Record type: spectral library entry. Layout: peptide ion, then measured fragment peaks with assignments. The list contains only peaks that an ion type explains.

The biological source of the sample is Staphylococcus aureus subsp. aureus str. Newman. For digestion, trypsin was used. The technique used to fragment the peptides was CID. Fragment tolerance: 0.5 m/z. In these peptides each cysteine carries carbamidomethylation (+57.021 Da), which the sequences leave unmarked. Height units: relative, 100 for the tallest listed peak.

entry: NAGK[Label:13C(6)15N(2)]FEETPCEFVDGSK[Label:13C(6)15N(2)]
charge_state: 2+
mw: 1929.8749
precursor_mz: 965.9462
mz: [299.16,508.29,526.39,630.02,655.53,660.48,766.51,784.46,785.46,844.94,867.39,873.58,885.53,886.53,909.19,957.28,1029.48,1046.51,1047.59,1147.75,1148.67,1276.75,1277.72,1405.72,1406.75,1552.80,1553.88,1632.90,1633.91]
intensity: [7,9,20,7,12,10,9,21,8,25,7,48,29,9,15,9,7,100,33,41,14,22,13,40,13,29,29,23,20]
assignment: ["y3+","b5-H2O+","b5+","y11-H2O++","b6+","y6+","b7-H2O+","b7+","b7+ iso1","y14++","b8-H2O+","y15++","b8+","b8+ iso1","y16++","precursor-H2O++","y9-NH3+","y9+","y9+ iso1","y10+","y10+ iso1","y11+","y11+ iso1","y12+","y12+ iso1","y13+","y13+ iso1","b14+","b14+ iso1"]
Confidence in the match: confident

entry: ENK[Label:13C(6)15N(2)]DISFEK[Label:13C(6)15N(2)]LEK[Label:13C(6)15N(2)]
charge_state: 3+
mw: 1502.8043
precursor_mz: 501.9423
mz: [405.18,448.68,477.31,505.35,562.77,590.40,662.53,666.31,675.34,809.67]
intensity: [63,54,100,47,48,46,38,71,64,43]
assignment: ["y6++","y7++","b4-H2O+ or b8-H2O++","y8++","y9++","b5-H2O+","y5+","b11-H2O++","b11++","y6+"]
Confidence in the match: confident

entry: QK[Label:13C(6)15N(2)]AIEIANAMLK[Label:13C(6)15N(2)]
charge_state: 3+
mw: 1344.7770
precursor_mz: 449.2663
mz: [346.31,384.74,431.36,438.81,470.43,539.98,560.43,578.46,584.41,596.41,655.47,656.44,691.54,762.53,768.60]
intensity: [24,42,20,9,19,9,21,30,83,7,100,11,11,8,22]
assignment: ["b6++","y7++","b4-H2O+","b8++","y4+","b10++","b5-H2O+","b5+","y5+","b11++","y6+","y6+ iso1","b6+","b7+","y7+"]
Confidence in the match: confident